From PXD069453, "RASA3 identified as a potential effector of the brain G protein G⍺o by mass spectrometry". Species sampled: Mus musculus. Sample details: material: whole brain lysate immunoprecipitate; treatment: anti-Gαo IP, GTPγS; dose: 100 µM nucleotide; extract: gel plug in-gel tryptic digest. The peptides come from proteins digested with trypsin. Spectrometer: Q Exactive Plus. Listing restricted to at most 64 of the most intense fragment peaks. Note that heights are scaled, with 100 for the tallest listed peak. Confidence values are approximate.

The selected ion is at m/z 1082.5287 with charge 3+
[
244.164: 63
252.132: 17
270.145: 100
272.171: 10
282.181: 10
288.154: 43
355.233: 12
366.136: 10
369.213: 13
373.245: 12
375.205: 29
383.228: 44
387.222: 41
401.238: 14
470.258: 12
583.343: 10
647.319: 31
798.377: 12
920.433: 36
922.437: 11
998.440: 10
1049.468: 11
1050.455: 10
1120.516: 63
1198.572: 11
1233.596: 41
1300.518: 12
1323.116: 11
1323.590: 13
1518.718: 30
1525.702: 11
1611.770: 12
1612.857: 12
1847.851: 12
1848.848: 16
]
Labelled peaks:
y2: 244.164
b3-18: 270.145
b3: 288.154
a4: 373.245
y3: 375.205
b4-18: 383.228
int. SSIV: 387.222
b4: 401.238
b6-18: 583.343
y6: 647.319
y8: 920.433
y9: 1049.468
y10: 1120.516
y11: 1233.596
y24^2+: 1323.116
y14: 1518.718
y17: 1847.851
y17 isotope: 1848.848
Shortlist: {"ISSIVTPDLDDNKAEEGDILAEC[+57.0215]INSAMPK": "90%"}
Modified residues: carbamidomethylation on C23; Monoisotopic mass: 3244.5479 Da; Intensity explained: 75%; Bonds covered: 12 of 29; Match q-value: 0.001; Observed mass: 3244.564 Da